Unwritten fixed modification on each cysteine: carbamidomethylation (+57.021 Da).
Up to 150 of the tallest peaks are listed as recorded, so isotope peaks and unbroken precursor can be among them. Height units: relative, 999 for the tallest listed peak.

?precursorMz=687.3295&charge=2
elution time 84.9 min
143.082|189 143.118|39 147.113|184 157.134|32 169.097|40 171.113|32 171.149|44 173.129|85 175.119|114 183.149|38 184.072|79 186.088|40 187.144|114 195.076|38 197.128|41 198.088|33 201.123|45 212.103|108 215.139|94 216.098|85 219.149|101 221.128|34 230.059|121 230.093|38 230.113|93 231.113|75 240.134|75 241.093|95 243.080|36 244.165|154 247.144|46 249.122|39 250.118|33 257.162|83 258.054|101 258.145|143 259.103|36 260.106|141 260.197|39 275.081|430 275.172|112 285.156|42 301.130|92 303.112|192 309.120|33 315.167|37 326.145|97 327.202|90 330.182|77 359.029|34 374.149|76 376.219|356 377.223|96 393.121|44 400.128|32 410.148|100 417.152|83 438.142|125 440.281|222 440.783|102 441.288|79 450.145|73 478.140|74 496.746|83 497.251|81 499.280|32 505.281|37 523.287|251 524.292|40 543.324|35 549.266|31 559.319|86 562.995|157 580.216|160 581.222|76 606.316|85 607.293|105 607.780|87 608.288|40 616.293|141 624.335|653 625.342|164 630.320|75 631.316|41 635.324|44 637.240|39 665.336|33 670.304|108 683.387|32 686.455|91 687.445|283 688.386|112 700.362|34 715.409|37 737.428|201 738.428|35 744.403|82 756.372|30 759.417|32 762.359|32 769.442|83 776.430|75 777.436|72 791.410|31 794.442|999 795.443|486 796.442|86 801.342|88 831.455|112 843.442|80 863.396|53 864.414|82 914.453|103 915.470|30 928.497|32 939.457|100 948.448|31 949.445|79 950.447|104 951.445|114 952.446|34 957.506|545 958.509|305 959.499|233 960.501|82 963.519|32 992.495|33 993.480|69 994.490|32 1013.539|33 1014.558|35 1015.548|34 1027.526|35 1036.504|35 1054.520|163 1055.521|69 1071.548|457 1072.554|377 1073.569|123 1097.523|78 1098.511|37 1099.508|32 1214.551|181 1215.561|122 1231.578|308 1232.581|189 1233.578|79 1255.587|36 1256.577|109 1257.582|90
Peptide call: (+43.01)-VCNYGLTFTQK (prob. 99%)
Modified residues: carbamylation on the N-terminus | Chemical formula: C60H92N16O19S | Theoretical neutral mass: 1372.6445 Da | Error: -0.1 ppm | Explained intensity: 55% | Cleavages seen: 10 of 10 | Species: Homo sapiens | Precursor neutral mass: 1372.644 Da | Residues the ladder does not order: none
Fragment ions: y7 (794.442), y5 (624.335), y8 (957.506), y7 iso1 (795.443), y9 (1071.548), internal-CN (275.081), y9 iso1 (1072.554), y3 (376.219), y10 (1231.578), y8 iso1 (958.509), y4 (523.287), b2 (303.112), b1 (143.082), y10 iso1 (1232.581), y1 (147.113), y10-NH3 (1214.551), y5 iso1 (625.342), y9-NH3 (1054.520), b4 (580.216), y2-NH3 (258.145), y10^2 (616.293), internal-CNY (438.142), y10-NH3 iso1 (1215.561), internal-LT-CO (187.144), y2 (275.172), internal-TQ-H2O (212.103), y10-H2O^2 (607.293), y3 iso1 (377.223), internal-LT (215.139), internal-TQ (230.113), y10-NH3^2 (607.780), y7 iso2 (796.442), b3 (417.152), y2-H2O (257.162), y10 iso2 (1233.578), b4 iso1 (581.222), internal-TF-H2O (231.113), y7-H2O (776.430), y7-H2O iso1 (777.436), y9-NH3 iso1 (1055.521), internal-LT-H2O (197.128), y4 iso1 (524.292), internal-GL-CO (143.118), b5 (637.240), internal-TF (249.122), y4-H2O (505.281), internal-TF-CO (221.128), internal-GL (171.113), b3-NH3 (400.128)

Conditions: The sample was obtained from Homo sapiens. Recorded for this sample: strain: NB4; material: cells; medium: RPMI-1640; method: label-free nanoLC-MS/MS, Q Exactive, Top10 HCD. Proteolysis: trypsin. Peptides were fragmented with HCD.